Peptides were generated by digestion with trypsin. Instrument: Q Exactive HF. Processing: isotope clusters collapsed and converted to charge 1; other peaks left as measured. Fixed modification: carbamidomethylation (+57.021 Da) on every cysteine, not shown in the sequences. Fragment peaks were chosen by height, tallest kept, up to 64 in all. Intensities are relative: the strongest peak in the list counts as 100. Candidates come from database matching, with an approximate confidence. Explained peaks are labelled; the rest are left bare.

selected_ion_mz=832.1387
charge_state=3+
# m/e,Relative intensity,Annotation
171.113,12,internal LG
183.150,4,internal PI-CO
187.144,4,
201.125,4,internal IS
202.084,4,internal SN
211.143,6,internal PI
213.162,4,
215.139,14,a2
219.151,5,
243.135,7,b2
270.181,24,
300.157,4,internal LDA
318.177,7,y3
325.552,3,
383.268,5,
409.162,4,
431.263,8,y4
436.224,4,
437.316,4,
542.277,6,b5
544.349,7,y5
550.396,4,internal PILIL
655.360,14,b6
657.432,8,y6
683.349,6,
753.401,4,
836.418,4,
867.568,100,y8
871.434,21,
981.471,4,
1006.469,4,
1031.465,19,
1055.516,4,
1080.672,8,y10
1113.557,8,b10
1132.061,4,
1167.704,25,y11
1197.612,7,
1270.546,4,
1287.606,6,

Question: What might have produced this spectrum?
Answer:
  IELDALLTDETISNVPILILGNK (confidence 0.99)

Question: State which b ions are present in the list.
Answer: b2, b5, b6 and b10.